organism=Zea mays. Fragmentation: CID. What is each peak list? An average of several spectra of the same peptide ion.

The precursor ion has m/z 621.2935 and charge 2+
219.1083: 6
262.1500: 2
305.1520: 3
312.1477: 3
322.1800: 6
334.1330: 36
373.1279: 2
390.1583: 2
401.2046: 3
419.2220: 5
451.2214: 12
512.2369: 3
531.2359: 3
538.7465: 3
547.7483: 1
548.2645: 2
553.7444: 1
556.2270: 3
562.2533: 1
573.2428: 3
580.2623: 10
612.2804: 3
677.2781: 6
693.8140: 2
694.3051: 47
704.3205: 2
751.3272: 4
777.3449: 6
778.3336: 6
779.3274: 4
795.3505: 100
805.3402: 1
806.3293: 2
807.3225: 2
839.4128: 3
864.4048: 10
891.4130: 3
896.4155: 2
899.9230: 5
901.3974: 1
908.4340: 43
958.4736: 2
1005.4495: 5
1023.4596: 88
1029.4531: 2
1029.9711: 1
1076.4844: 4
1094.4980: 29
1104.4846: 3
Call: FADLTNEEFR - confident
PTMs: none
Formula: C55H80N14O19
Calculated monoisotopic mass: 1240.5724 Da
Order not fixed by the main ion series: F9-R10
Fragment matches: b2 (219.1083) | y2-NH3 (305.1520) | y2 (322.1800) | b3 (334.1330) | internal NEE (373.1279) | y3 (451.2214) | y8^2+ (512.2369) | y9-H2O^2+ (538.7465) | y9^2+ (547.7483) | b5 (548.2645) | y4-H2O (562.2533) | y4 (580.2623) | precursor-H2O^2+ (612.2804) | y5-NH3 (677.2781) | y5 (694.3051) | y6-H2O (777.3449) | y6-NH3 (778.3336) | y6-NH3 iso1 (779.3274) | y6 (795.3505) | y7-NH3 (891.4130) | y7 (908.4340) | y8-H2O (1005.4495) | y8 (1023.4596) | y9-H2O (1076.4844) | y9 (1094.4980)